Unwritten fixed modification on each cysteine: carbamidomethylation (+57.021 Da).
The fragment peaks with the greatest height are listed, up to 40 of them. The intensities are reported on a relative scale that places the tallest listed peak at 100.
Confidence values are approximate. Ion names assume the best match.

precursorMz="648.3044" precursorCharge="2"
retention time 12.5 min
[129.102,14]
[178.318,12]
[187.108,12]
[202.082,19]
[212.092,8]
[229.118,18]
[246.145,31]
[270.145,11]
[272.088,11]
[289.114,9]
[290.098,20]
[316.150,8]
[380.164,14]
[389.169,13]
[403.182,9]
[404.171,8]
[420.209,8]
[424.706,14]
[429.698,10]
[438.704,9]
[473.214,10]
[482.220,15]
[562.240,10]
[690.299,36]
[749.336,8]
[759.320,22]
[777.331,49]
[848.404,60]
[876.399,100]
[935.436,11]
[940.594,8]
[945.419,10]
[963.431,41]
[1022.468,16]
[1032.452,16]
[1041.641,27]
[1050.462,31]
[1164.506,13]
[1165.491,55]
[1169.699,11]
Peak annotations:
y2 246.145
y4 420.209
b3 404.171
b5 562.240
b6 690.299
b7 777.331
b7 2+ 389.169
b8 876.399
b8 2+ 438.704
b9 963.431
b9 2+ 482.220
b10 1050.462
b11 1164.506
y2-NH3 229.118
y3-NH3 316.150
y4-NH3 403.182
b7-H2O 759.320
b7-H2O 2+ 380.164
b8-H2O 2+ 429.698
b9-H2O 945.419
b9-H2O 2+ 473.214
b10-H2O 1032.452
a7 749.336
a8 848.404
a9 935.436
a10 1022.468
int SV 187.108
int SN 202.082
int SSN 289.114
ID: SCRASQSVSSNL
How sure: 0.99
Modifications: only the fixed ones | Molecular formula: C49H86N18O21S | Precursor mass error: +0.5 ppm | Share of listed intensity explained: 76% | Neutral mass: 1294.594 Da | Order not shown by the fragments: S1-R3, A4-S5

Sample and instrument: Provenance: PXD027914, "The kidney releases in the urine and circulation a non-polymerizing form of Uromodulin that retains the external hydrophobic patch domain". The sample is from Homo sapiens. Recorded for this sample: method: Orbitrap Fusion Lumos, chymotrypsin digest, EThcD. The proteins were cleaved with chymotrypsin. The fragmentation method was HCD.